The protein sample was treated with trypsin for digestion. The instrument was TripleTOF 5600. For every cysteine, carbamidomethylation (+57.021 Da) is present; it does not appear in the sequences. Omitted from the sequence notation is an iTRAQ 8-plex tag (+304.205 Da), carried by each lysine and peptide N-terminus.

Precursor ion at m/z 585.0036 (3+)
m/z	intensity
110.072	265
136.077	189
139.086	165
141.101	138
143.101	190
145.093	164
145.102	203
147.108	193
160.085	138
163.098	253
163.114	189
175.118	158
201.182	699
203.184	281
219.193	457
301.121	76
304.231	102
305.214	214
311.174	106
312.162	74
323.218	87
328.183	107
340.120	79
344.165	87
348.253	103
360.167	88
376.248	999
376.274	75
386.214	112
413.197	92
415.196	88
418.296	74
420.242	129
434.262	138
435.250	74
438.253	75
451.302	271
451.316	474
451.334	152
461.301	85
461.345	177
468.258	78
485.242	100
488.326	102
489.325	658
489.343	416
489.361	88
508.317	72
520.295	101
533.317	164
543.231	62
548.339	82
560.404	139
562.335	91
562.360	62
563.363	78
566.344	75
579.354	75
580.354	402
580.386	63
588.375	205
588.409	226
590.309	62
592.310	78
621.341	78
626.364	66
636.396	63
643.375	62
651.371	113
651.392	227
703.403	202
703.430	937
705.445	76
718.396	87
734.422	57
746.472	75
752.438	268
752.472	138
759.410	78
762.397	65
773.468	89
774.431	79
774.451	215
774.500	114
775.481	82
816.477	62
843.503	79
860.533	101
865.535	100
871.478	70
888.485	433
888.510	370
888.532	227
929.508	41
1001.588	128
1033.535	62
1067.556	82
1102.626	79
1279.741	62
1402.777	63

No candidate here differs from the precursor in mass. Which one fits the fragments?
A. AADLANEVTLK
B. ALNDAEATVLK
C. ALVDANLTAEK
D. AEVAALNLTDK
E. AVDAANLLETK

Answer: C
Count the b and y ions that match: 3 for A, 5 for B, 13 for C, 3 for D and 2 for E.

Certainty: 0.99
Peak annotations: 376.25 b1+, 703.43 b4+, 451.32 y1+, 489.34 b2+, 580.35 y2+, 888.51 b6+, 752.44 y4+, 651.39 y3+, 588.41 b3+, 774.45 b5+, 305.21 intact tag, 461.35 a2+, 560.40 a3+, 1001.59 b7+, 328.18 int LVD, 348.25 a1+, 865.54 y5+, 1102.63 b8+, 579.35 prec-NH3+++, 746.47 a5+, 871.48 b6-NH3+, 562.36 y2-H2O+, 734.42 y4-H2O+